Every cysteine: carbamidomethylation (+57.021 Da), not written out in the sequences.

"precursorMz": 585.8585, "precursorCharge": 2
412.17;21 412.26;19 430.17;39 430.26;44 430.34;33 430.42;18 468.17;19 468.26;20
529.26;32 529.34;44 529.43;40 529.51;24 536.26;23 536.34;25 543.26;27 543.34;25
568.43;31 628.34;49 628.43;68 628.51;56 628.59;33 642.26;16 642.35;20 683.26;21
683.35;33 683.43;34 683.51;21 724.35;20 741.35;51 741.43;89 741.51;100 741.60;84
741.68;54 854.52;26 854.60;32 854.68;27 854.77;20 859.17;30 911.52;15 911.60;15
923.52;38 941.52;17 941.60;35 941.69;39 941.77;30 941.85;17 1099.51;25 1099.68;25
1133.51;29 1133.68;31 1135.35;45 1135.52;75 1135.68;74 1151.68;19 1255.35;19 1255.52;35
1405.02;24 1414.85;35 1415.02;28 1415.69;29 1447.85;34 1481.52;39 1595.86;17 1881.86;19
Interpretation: DNSLLVVGLLK
Confidence: secure, 99%
Molecular formula: C53H95N13O16 | Monoisotopic mass: 1169.7020 Da | Precursor error: +0.4 ppm | Share of listed intensity explained: 20% | Bonds covered: 7 of 10 | Measured neutral mass: 1169.702 Da | Residues the ladder does not order: D1-N2, G8-L9, L10-K11
Labelled peaks:
y7	741.51
y6	628.43
y5	529.34
y9	941.69
b4	430.17
y8	854.60
b5	543.26
b4-H2O	412.17
b6	642.35
b7-NH3	724.35
y4	430.42
b9	911.52

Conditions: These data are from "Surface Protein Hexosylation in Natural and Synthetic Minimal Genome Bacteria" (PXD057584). Species in the dataset: Mycoplasmoides genitalium G37 and Mycoplasma mycoides subsp. capri str. GM12. The enzyme used for digestion was trypsin. Run on LTQ Orbitrap Velos Pro. Expect fragment mass errors of up to 0.5 m/z.